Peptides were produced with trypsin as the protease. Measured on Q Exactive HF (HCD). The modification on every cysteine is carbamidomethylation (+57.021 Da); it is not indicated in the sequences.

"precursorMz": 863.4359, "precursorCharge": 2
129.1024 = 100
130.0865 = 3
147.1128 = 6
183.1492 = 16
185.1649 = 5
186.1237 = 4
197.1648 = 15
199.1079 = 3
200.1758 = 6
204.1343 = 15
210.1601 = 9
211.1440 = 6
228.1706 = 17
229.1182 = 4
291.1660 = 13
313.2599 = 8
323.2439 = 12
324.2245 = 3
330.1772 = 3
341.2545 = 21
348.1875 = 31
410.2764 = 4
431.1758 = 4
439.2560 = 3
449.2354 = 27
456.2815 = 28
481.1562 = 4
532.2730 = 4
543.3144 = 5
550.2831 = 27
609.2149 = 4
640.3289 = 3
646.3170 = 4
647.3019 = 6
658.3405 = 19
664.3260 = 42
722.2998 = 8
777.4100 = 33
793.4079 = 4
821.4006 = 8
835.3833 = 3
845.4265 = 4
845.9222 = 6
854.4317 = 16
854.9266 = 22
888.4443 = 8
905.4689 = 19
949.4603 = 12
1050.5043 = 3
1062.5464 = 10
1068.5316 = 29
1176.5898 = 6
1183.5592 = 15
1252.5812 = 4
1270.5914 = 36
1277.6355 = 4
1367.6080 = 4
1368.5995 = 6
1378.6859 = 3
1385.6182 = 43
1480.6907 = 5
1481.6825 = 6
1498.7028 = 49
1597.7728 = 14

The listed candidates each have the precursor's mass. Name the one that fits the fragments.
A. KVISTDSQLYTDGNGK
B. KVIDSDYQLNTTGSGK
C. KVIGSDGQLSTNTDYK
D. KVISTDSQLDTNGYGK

Final answer: B, KVIDSDYQLNTTGSGK. Matched b and y fragment ions: 7 for A, 26 for B, 6 for C and 7 for D.

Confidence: firm, 99%
Matched peaks: y1-H2O (129.1024), y1-NH3 (130.0865), y1 (147.1128), y2-H2O (186.1237), a2 (200.1758), y2 (204.1343), b2-H2O (210.1601), b2-NH3 (211.1440), b2 (228.1706), int ID (229.1182), y3 (291.1660), a3 (313.2599), b3-H2O (323.2439), b3-NH3 (324.2245), y4-H2O (330.1772), b3 (341.2545), y4 (348.1875), int IDSD (431.1758), b4-NH3 (439.2560), y5 (449.2354), b4 (456.2815), int DSDY (481.1562), y6-H2O (532.2730), b5 (543.3144), y6 (550.2831), b6-H2O (640.3289), y7-H2O (646.3170), y7-NH3 (647.3019), b6 (658.3405), y7 (664.3260), y8 (777.4100), a7 (793.4079), b7 (821.4006), precursor-H2O++ (854.4317), precursor-NH3++ (854.9266), y9-NH3 (888.4443), y9 (905.4689), b8 (949.4603), b9 (1062.5464), y10 (1068.5316), b10 (1176.5898), y11 (1183.5592), y12-H2O (1252.5812), y12 (1270.5914), b11 (1277.6355), y13-H2O (1367.6080), y13-NH3 (1368.5995), b12 (1378.6859), y13 (1385.6182), y14-H2O (1480.6907), y14-NH3 (1481.6825), y14 (1498.7028), y15 (1597.7728)